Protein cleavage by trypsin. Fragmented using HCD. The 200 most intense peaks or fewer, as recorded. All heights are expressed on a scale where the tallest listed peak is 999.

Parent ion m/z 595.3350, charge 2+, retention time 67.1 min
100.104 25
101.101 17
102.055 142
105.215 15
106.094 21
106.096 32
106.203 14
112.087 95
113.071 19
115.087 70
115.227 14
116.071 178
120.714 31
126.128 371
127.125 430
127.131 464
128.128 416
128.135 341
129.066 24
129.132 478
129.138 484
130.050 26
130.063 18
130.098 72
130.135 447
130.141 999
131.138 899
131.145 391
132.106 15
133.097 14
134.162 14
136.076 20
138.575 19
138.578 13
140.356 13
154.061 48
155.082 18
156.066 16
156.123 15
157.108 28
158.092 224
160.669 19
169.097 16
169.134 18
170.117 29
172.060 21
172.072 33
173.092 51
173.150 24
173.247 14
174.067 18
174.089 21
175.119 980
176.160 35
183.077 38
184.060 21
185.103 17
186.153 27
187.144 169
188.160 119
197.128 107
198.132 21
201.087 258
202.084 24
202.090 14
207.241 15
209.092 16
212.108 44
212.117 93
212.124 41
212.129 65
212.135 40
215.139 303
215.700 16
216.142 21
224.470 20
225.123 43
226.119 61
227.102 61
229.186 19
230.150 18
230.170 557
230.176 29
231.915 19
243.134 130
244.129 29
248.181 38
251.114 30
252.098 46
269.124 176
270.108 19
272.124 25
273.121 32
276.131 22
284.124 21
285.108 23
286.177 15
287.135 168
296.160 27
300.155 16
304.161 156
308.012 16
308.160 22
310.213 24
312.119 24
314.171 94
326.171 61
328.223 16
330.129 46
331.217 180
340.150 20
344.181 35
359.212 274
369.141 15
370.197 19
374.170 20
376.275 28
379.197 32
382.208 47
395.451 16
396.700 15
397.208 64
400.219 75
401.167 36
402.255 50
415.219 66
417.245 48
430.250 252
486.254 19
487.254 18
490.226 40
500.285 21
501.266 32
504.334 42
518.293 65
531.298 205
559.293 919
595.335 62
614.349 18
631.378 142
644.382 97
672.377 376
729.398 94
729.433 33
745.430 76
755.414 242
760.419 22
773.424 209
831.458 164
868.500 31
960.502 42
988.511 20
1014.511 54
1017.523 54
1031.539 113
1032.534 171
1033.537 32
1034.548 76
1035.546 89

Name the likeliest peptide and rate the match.
[TMT6plex]-EAELTLER, secure, 99%

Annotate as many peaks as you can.
102.06 is imm E, 112.09 is imm R-NH3, 126.13 is tag reporter, 127.13 is tag reporter, 127.13 is tag reporter, 128.13 is tag reporter, 128.14 is tag reporter, 129.13 is tag reporter, 129.14 is tag reporter, 130.14 is tag reporter, 130.14 is tag reporter, 131.14 is tag reporter, 131.15 is tag reporter, 157.11 is y_1-H2O, 158.09 is y_1-NH3, 173.09 is int AE-CO, 175.12 is y_1, 183.08 is int AE-H2O, 187.14 is int LT-CO, 197.13 is int LT-H2O, 198.13 is int LT-H2O+i, 201.09 is int AE, 202.09 is int AE+i, 215.14 is int LT, 216.14 is int LT+i, 225.12 is int EL-H2O, 230.17 is cleaved tag, 243.13 is int EL, 287.14 is y_2-NH3, 296.16 is int AEL-H2O, 304.16 is y_2, 310.21 is int LTL-H2O, 314.17 is int AEL, 326.17 is int ELT-H2O, 328.22 is int LTL, 331.22 is a_1, 344.18 is int ELT, 359.21 is b_1, 400.22 is y_3-NH3, 402.26 is a_2, 415.22 is int AELT, 417.25 is y_3, 430.25 is b_2, 500.29 is y_4-H2O, 501.27 is y_4-NH3, 518.29 is y_4, 531.30 is a_3, 559.29 is b_3, 595.34 is parent^2, 614.35 is y_5-NH3, 631.38 is y_5, 644.38 is a_4, 672.38 is b_4, 745.43 is a_5, 755.41 is b_5-H2O, 760.42 is y_6, 773.42 is b_5, 831.46 is y_7, 868.50 is b_6-H2O

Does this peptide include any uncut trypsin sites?
There are none.

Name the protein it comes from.
FK506-binding protein 59 (Fkbp59, Q9VL78), residues 426 to 433.

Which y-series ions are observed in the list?
y1, y2, y3, y4, y5, y6 and y7.

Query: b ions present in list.
b1, b2, b3, b4 and b5.